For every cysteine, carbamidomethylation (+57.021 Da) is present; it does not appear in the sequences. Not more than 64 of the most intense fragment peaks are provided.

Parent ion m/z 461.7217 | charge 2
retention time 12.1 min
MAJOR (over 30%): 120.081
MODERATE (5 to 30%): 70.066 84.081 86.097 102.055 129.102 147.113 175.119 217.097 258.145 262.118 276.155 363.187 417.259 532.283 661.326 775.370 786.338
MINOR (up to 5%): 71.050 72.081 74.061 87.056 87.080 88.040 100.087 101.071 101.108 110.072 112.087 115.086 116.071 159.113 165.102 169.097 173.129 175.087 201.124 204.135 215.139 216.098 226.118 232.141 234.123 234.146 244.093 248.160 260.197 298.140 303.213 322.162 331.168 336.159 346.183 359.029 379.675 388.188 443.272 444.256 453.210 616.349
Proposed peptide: FNEDNKR [high]
Elemental formula: C38H59N13O14
Calculated mass: 921.4304 Da
Error: -1.7 ppm
Intensity explained: 59%
Bond coverage: 6 of 6
Fragment annotation: K-NH3 immonium 84.081; N immonium 87.056; D immonium 88.040; K immonium 101.108; E immonium 102.055; R-NH3 immonium 112.087; F immonium 120.081; y1 175.119; internal NE-CO 216.098; a2 234.123; internal NE 244.093; b2 262.118; y2 303.213; y5-H2O(2+) 322.162; y5(2+) 331.168; y6-NH3(2+) 379.675; y6(2+) 388.188; y3 417.259; precursor-NH3(2+) 453.210; y4 532.283; y5 661.326; y6 775.370

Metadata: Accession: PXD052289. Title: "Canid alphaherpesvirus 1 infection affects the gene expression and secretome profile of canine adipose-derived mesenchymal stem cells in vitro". The sample was obtained from Canis lupus familiaris. The protease here was trypsin. Instrument for these spectra: Q Exactive Plus.